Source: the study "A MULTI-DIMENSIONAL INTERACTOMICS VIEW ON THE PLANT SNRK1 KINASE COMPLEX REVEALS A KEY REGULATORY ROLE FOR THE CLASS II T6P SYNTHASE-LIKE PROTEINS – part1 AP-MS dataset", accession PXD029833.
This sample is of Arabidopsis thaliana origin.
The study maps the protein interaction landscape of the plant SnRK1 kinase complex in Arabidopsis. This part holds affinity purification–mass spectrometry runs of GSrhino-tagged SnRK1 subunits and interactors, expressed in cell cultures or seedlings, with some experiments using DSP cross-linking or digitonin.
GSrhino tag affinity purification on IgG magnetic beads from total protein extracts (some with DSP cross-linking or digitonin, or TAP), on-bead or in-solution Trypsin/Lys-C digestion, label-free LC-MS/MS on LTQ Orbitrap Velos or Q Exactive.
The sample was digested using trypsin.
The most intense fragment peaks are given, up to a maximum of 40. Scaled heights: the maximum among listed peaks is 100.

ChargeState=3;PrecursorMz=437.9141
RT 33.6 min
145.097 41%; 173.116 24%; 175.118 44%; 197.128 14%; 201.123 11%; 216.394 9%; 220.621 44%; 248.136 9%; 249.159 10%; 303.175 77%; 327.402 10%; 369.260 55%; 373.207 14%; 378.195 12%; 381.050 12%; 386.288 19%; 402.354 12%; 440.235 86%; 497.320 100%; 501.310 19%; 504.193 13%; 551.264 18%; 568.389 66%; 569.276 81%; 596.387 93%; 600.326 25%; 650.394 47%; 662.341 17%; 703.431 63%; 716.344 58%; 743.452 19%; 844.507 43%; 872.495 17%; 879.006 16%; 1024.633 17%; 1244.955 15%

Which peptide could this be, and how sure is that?
RVIQVFEHGAR
Conf.: 99%
Alternatives: none in contention

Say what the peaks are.
y1 (175.118); y3 (303.175); y4 (440.235); y4++ (220.621); y5 (569.276); y6 (716.344); b3 (369.260); b4 (497.320); b4++ (249.159); b5 (596.387); b6 (743.452); b7 (872.495); y5-H2O (551.264); a5 (568.389)

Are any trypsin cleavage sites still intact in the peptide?
1, located after R1.

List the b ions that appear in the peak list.
b3, b4, b5, b6 and b7.